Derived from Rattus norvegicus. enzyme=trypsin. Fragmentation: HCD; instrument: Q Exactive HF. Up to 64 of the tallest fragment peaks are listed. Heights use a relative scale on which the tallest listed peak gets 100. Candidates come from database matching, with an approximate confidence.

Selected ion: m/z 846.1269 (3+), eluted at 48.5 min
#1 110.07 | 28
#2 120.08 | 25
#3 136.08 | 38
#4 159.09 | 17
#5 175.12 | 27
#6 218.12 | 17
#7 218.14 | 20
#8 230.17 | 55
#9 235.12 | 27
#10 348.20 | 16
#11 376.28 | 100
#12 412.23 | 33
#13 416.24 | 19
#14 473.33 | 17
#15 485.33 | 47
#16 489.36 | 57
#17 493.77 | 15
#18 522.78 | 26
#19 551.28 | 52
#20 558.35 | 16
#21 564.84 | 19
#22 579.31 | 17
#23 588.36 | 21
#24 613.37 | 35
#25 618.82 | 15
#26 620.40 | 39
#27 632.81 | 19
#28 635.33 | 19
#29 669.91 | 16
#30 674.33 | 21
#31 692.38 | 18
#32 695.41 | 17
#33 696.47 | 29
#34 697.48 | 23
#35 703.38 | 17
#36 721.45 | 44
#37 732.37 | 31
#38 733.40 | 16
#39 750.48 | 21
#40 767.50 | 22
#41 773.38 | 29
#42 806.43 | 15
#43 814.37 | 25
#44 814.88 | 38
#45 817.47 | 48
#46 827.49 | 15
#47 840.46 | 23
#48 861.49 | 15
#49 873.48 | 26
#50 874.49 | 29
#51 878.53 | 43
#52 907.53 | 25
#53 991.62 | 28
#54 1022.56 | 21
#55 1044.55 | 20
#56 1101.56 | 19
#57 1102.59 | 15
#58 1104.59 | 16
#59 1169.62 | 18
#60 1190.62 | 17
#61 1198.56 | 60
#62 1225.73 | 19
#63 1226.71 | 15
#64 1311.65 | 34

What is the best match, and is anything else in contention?
#1 (+229.16)-ADYLNNYDLPHLQNFIK(+229.16), 0.99

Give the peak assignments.
110.07 [imm H], 120.08 [imm F], 136.08 [imm Y], 230.17 [intact tag], 348.20 [int. LPH], 376.28 [y1+], 416.24 [b2+], 489.36 [y2+], 564.84 [y7++], 579.31 [b3+], 613.37 [y8++], 669.91 [y9++], 692.38 [b4+], 750.48 [y4+], 773.38 [b11++], 806.43 [b5+], 840.46 [p-NH3+++], 861.49 [y5-NH3+], 878.53 [y5+], 991.62 [y6+], 1198.56 [b8+], 1225.73 [y8+], 1311.65 [b9+]